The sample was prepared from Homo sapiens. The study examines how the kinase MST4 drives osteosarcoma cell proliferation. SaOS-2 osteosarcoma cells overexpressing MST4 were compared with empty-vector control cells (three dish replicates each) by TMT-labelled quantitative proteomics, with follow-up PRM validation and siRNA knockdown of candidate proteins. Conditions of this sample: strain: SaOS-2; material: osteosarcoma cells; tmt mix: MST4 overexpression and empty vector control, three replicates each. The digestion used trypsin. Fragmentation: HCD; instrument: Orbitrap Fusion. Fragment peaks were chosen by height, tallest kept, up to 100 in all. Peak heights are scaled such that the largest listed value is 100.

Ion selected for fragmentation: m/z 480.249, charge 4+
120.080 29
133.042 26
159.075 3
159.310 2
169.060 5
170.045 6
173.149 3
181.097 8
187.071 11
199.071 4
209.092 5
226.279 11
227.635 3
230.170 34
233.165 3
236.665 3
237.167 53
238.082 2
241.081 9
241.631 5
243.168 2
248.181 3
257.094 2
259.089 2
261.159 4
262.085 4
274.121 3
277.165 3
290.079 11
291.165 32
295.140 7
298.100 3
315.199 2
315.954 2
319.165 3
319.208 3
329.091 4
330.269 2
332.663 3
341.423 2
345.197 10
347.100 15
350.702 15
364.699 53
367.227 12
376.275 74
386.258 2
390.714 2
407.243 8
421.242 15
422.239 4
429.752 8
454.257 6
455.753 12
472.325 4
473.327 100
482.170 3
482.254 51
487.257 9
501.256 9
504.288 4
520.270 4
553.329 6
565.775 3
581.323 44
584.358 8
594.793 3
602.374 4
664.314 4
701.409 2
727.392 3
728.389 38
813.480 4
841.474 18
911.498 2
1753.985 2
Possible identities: {"[+229.1629]-DHVFLC[+57.0215]EGEEPK[+229.1629]": 0.99}
Calculated monoisotopic mass: 1916.9708 Da; Cleavages seen: 10 of 11; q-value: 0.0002; Organism: Homo sapiens; Observed mass: 1916.967 Da
Fragment assignments:
- y1, 376.275
- y2, 473.327
- y2(2+), 237.167
- y3, 602.374
- b1, 345.197
- b2, 482.254
- b2(2+), 241.631
- b3, 581.323
- b3(2+), 291.165
- b4, 728.389
- b4(2+), 364.699
- b5, 841.474
- b5(2+), 421.242
- b6(2+), 501.256
- b7(2+), 565.775
- y3-H2O, 584.358
- a2, 454.257
- a3, 553.329
- a5, 813.480
- int(EG-CO), 159.075
- int(EG-H2O), 169.060
- int(EG), 187.071
- int(FL-CO), 233.165
- int(EE-H2O), 241.081
- int(EE), 259.089
- int(FL), 261.159
- int(C[+57.0215]E-CO), 262.085
- int(LC[+57.0215]), 274.121
- int(C[+57.0215]E), 290.079
- int(C[+57.0215]EG-H2O), 329.091
- int(C[+57.0215]EG), 347.100
- F immonium, 120.080
- C(cam) immonium, 133.042
- intact tag, 230.170